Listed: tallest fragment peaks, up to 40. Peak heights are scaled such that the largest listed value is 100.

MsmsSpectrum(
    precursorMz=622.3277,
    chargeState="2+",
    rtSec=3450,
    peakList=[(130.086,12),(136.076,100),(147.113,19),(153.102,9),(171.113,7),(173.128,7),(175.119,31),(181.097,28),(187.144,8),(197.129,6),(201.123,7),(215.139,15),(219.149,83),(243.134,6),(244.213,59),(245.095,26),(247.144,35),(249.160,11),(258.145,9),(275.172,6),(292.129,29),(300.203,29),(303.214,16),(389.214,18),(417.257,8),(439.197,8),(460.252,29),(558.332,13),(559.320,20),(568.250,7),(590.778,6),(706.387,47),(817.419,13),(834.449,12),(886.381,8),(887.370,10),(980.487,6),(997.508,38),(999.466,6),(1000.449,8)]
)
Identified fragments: 147.113 -> y1, 275.172 -> y2, 389.214 -> y3, 460.252 -> y4, 559.320 -> y5, 706.387 -> y6, 834.449 -> y7, 997.508 -> y8, 247.144 -> b2, 130.086 -> y1-17, 258.145 -> y2-17, 817.419 -> y7-17, 980.487 -> y8-17, 219.149 -> a2, 171.113 -> int. VA, 292.129 -> int. YQ, 439.197 -> int. YQF, 136.076 -> Imm-Y
ID: FVYQFVANQK (99%)
PTMs: none
Elemental formula: C60H86N14O15
Theoretical neutral mass: 1242.6397 Da
Bond coverage: 8 of 9
From protein: Spatacsin C-terminal domain-containing protein (EHI_074150, C4M304)
Protein positions: 468-477
Taxon: Entamoeba histolytica
Stretches of unproven order: F1-V2

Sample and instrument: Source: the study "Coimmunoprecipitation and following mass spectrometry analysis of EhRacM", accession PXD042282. The specimen is from Entamoeba histolytica HM-1:IMSS. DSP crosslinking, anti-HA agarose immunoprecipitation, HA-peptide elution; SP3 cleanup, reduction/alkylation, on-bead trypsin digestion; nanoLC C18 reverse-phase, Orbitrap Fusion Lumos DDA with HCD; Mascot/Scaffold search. The sample: strain: HM-1:IMSS; material: trophozoites; genotype: empty vector (pEhEx-HA mock); treatment: DSP crosslinking; medium: BIS medium; extract: anti-HA co-immunoprecipitation eluate. Protein digestion was performed with trypsin. Data were collected on Orbitrap Fusion Lumos.